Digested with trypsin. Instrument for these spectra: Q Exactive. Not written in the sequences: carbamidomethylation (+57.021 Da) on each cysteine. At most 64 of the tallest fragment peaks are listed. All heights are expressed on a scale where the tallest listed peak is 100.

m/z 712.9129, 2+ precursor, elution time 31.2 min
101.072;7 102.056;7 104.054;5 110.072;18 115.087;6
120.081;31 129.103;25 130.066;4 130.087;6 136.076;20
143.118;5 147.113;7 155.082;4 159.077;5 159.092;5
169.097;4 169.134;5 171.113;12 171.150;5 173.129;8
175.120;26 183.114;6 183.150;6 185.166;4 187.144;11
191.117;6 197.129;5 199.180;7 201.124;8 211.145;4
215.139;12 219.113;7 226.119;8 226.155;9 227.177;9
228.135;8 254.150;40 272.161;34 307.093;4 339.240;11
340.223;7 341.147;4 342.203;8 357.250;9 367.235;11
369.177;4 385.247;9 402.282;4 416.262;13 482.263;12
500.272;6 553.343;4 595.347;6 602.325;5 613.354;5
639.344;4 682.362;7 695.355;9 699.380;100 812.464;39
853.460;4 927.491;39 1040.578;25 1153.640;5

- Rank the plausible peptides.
  IGTLLDIPGEGLAR [99%]

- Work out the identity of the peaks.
  175.12	y1
416.26	y4
602.33	y6
699.38	y7
812.46	y8
927.49	y9
1040.58	y10
171.11	b2
272.16	b3
385.25	b4
613.35	b6
254.15	b3-H2O
367.24	b4-H2O
595.35	b6-H2O
143.12	a2
357.25	a4
155.08	int. PG
159.08	int. GT
183.15	int. IP-CO
187.14	int. TL-CO
197.13	int. TL-H2O
199.18	int. LL-CO
211.15	int. IP
215.14	int. TL
227.18	int. LL
341.15	int. PGEG
342.20	int. LLD
102.06	imm. E